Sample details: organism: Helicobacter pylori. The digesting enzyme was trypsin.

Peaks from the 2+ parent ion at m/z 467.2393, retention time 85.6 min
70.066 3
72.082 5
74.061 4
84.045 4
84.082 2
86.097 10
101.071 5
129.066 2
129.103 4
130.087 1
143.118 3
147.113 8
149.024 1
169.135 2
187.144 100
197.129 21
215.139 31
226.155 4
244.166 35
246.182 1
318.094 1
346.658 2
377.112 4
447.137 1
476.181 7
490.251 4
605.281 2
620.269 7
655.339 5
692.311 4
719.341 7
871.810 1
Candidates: {"TLVNM[Oxidation]DPK": "99%"}
Modifications: oxidation on M5 | Molecular formula: C39H68N10O14S | Calculated monoisotopic mass: 932.4637 Da | Mass error: +0.4 ppm | Matched intensity: 88% | Observed mass: 932.464 Da
Ion assignments: 147.113 [y1] | 244.166 [y2] | 620.269 [y5] | 719.341 [y6] | 215.139 [b2] | 129.103 [y1-H2O] | 130.087 [y1-NH3] | 226.155 [y2-H2O] | 655.339 [y6-CH4SO] | 197.129 [b2-H2O] | 74.061 [a1] | 187.144 [a2] | 377.112 [int(NM[Oxidation]D)] | 476.181 [int(VNM[Oxidation]D)] | 70.066 [immonium P] | 72.082 [immonium V] | 84.082 [immonium K-NH3] | 86.097 [immonium L/I]